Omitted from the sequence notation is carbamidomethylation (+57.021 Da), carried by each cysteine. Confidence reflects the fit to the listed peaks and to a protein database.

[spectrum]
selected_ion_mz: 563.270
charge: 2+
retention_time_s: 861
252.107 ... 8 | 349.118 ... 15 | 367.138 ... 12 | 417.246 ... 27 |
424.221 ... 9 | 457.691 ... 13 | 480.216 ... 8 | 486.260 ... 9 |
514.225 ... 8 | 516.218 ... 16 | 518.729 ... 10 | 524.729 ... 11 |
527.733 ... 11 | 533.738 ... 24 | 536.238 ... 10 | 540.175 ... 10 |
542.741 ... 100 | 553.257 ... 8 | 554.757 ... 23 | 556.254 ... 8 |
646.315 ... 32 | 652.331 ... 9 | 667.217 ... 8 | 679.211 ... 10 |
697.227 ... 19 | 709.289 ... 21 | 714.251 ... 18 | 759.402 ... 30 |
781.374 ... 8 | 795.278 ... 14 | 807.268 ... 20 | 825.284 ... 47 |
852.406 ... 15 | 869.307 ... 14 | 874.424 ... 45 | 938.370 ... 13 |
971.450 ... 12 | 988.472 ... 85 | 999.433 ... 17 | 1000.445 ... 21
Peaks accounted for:
417.246  y3+
646.315  y5+
759.402  y6+
874.424  y7+
988.472  y8+
252.107  b2+
367.138  b3+
480.216  b4+
709.289  b6+
971.450  y8-NH3+
554.757  parent-NH3++
Leading candidate: HNDINDLER [99%]
Chemical formula: C45H72N16O18
Precursor neutral mass: 1124.525 Da

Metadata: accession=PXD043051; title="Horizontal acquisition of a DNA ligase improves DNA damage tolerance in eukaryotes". The sample was sourced from Adineta vaga. Experimental condition: material: whole animal soluble protein extract. Digestion was done with trypsin. These spectra were measured on timsTOF Pro.